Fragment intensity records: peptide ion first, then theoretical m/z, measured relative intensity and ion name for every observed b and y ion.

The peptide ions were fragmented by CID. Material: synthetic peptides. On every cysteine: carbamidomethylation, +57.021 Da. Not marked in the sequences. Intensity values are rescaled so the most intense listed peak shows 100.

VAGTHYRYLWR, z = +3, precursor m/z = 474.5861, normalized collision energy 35
171.113 5 b2
175.119 1 y1
228.134 1 b3
233.624 1 b5^2+
315.156 1 b6^2+
319.176 1 y4^2+
329.182 1 b4
361.198 1 y2
393.206 1 b7^2+
397.227 1 y5^2+
466.241 3 b5
478.759 1 y6^2+
531.280 1 b9^2+
547.288 4 y7^2+
597.812 2 y8^2+
624.320 1 b10^2+
626.323 100 y9^2+
629.304 1 b6
637.346 1 y4
661.841 50 y10^2+
785.405 1 b7
793.447 1 y5

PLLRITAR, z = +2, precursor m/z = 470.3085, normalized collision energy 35
175.119 63 y1
211.144 43 b2
240.668 2 b4^2+
246.156 10 y2
297.210 1 b5^2+
308.698 6 y5^2+
324.228 11 b3
347.204 19 y3
365.240 18 y6^2+
383.253 7 b7^2+
421.782 24 y7^2+
460.288 98 y4
480.329 33 b4
593.413 9 b5
616.389 7 y5
694.461 20 b6
729.473 8 y6
765.498 100 b7
842.557 5 y7

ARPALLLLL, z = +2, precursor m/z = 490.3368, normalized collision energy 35
198.621 1 b4^2+
228.146 1 b2
245.186 11 y2
325.198 1 b3
358.270 3 y3
368.247 13 b7^2+
396.235 1 b4
424.789 100 b8^2+
471.354 3 y4
509.319 4 b5
584.438 1 y5
622.404 5 b6
655.475 1 y6
735.488 26 b7
752.528 2 y7
848.572 5 b8

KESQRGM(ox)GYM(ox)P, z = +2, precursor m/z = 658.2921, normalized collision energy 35
258.145 5 b2
263.106 2 y2
345.177 7 b3
417.200 2 b7^2+
422.178 1 y7^2+
426.169 2 y3
445.711 3 b8^2+
473.235 7 b4
483.191 5 y4
486.207 8 y8^2+
527.243 26 b9^2+
594.245 63 y10^2+
600.760 100 b10^2+
629.337 18 b5
630.226 18 y5
686.358 4 b6
687.248 7 y6
833.393 7 b7
843.349 2 y7
890.415 4 b8
971.407 6 y8
1053.478 13 b9
1058.439 23 y9
1187.482 14 y10
1200.514 1 b10

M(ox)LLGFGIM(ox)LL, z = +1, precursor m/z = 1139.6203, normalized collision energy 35
374.211 2 b3
392.221 3 y3
431.232 4 b4
505.305 1 y4
562.327 2 y5
578.301 6 b5
635.322 11 b6
709.395 8 y6
748.406 15 b7
766.417 23 y7
879.501 20 y8
895.442 33 b8
992.585 1 y9
1008.526 100 b9

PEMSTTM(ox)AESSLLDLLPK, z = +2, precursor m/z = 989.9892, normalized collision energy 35
357.250 31 y3
358.143 16 b3
445.175 7 b4
470.334 43 y4
493.300 3 y9^2+
546.223 9 b5
585.361 43 y5
593.340 9 y11^2+
647.271 7 b6
698.445 39 y6
717.381 6 y13^2+
767.905 7 y14^2+
794.306 19 b7
811.421 29 y15^2+
811.529 29 y7
865.343 23 b8
876.942 18 y16^2+
898.561 40 y8
941.463 21 y17^2+
985.593 1 y9
994.386 9 b9
1081.418 15 b10
1114.635 70 y10
1168.450 12 b11
1185.672 100 y11
1281.534 9 b12
1332.708 22 y12
1394.618 14 b13
1433.756 18 y13
1509.645 35 b14
1534.803 11 y14
1621.835 14 y15
1622.729 36 b15
1735.813 35 b16
1752.876 5 y16
1832.866 1 b17
1881.918 1 y17